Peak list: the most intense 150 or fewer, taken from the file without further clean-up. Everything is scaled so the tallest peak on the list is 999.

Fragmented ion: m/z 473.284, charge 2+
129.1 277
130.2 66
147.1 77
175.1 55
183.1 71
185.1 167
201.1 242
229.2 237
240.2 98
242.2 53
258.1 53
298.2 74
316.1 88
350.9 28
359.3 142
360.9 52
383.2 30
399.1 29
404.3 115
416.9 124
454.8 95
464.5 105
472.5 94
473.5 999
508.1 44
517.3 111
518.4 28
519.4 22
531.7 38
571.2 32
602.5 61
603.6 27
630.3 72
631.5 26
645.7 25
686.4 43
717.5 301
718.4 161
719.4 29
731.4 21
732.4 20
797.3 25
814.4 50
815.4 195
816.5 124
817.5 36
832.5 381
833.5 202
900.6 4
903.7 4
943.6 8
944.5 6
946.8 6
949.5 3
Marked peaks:
147.1 → y1
404.3 → y3
517.3 → y4
630.3 → y5
717.5 → y6
359.3 → y6 2+
832.5 → y7
416.9 → y7 2+
229.2 → b2
316.1 → b3
129.1 → y1-H2O
258.1 → y2-H2O
814.4 → y7-H2O
298.2 → b3-H2O
201.1 → a2
464.5 → precursor-H2O 2+
518.4 → y4 13C
631.5 → y5 13C
718.4 → y6 13C
833.5 → y7 13C
Proposed sequence: IDSLLKEK, probability 0.99
Molecular formula: C42H76N10O14
Calculated mass: 944.5542 Da
Matched intensity: 52%
Bonds covered: 6 of 7
Measured neutral mass: 944.553 Da

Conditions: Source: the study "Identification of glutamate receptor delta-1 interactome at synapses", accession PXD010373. The sample analysed here came from Mus musculus. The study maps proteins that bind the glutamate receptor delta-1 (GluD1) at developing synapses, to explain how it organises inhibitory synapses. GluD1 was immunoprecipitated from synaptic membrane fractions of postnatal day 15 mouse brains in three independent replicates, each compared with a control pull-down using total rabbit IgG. Experimental condition: strain: Swiss; material: brain synaptic membrane fraction; time: postnatal day 15; extract: immunoprecipitation, on-bead tryptic digest. enzyme=trypsin. How were the spectra acquired? On Orbitrap Fusion Lumos, using HCD. Fragment masses are of low resolution, good to about 0.5 m/z.